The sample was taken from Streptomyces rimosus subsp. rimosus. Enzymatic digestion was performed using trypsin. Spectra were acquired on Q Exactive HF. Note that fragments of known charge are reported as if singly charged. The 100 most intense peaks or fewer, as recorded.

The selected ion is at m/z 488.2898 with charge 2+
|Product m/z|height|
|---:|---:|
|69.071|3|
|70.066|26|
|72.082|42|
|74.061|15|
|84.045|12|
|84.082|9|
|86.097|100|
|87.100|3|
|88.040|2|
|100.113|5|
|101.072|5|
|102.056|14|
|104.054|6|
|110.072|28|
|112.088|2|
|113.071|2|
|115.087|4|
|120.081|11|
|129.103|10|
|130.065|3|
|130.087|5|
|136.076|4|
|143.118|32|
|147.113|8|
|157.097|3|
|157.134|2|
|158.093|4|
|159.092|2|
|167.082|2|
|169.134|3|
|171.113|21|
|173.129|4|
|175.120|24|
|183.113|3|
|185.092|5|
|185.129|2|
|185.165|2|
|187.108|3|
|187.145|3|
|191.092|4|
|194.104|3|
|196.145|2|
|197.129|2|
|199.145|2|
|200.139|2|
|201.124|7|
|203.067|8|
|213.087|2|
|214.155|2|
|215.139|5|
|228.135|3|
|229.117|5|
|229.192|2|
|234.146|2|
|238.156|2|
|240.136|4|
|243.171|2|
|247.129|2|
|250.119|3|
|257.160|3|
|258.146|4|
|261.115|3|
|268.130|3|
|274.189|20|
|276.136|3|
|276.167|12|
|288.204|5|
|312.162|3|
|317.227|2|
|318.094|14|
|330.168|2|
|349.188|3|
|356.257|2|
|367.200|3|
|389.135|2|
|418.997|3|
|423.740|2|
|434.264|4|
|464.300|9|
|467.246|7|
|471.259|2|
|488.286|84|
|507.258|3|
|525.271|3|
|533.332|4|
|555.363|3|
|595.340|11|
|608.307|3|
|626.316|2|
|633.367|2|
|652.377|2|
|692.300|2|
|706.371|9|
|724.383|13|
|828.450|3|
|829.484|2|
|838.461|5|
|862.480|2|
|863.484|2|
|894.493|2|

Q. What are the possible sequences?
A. IDTIVSLSK 99%

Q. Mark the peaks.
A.
- 72.082: immonium V
- 74.061: immonium T
- 84.082: immonium K-NH3
- 86.097: immonium L/I
- 87.100: immonium L/I iso1
- 88.040: immonium D
- 129.103: y(1)-H2O
- 130.087: y(1)-NH3
- 147.113: y(1)
- 201.124: a(2)
- 229.117: b(2)
- 234.146: y(2)
- 330.168: b(3)
- 434.264: y(4)
- 533.332: y(5)